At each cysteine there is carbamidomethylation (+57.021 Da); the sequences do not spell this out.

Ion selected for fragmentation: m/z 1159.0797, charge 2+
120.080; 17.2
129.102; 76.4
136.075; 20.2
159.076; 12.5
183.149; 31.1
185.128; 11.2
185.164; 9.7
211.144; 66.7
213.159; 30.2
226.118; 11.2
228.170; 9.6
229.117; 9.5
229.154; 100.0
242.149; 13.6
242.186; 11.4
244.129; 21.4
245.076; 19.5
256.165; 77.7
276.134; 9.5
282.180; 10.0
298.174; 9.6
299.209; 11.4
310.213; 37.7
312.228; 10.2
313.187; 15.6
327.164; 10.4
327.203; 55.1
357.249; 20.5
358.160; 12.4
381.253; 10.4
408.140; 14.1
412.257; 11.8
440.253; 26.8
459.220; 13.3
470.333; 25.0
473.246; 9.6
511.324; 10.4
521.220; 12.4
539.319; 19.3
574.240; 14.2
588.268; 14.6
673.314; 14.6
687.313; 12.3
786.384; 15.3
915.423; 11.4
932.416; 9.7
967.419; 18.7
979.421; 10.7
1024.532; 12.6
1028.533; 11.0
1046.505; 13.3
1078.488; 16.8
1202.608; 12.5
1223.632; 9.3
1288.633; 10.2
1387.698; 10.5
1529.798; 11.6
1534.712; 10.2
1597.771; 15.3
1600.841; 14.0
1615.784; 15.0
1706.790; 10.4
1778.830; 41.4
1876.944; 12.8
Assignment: TGAPLVYELTDDLEVIDKYY
Chance of being right: 0.85
Runners-up: none of these, 0.15
PTMs: none
Chemical formula: C107H161N21O36
Calculated monoisotopic mass: 2316.1413 Da
Error: +1.5 ppm
Matched intensity: 18%
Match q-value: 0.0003
From protein: 2,3-bisphosphoglycerate-dependent phosphoglycerate mutase (gpmA, P65708)
Organism: Staphylococcus aureus
Peak labels:
Y immonium	136.075
b2	159.076
b4	327.164
a5	412.257
b5	440.253
y3	473.246
a6	511.324
b6	539.319
y4	588.268
y8-H2O	1024.532
y13-H2O	1597.771
y13	1615.784
y14	1778.830

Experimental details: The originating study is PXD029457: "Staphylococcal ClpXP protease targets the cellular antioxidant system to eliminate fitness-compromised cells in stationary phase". The sample was sourced from Staphylococcus aureus. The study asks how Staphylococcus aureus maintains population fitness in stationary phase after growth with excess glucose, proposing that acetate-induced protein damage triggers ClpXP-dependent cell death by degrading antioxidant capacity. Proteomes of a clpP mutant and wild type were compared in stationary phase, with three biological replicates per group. Proteins were digested with trypsin. The measurements were made on Orbitrap Fusion Lumos.